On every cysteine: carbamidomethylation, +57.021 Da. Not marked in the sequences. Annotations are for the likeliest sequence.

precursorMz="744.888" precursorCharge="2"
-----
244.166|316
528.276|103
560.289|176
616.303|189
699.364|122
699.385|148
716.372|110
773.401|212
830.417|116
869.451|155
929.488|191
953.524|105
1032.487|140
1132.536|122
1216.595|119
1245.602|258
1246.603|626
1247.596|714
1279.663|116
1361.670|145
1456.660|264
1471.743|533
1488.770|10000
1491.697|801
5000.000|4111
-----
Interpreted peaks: y2 (244.166), y5 (560.289), y7 (773.401), y9 (1032.487), y12 (1247.596), b7 (716.372), b8 (830.417), b9 (929.488), b12 (1245.602), prec (1488.770)
First choice: KLGGTCVNVGCVPK (0.90)
PTMs: only the fixed ones
Cleavages seen: 6 of 13
Order not fixed by the main ion series: K1-L2, G3-T5, C6-V7, G10-V12, P13-K14

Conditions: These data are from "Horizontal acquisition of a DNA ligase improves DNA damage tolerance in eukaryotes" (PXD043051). Species: Adineta vaga. Recorded for this sample: material: whole animal soluble protein extract. For digestion, trypsin was used. Instrument: timsTOF Pro.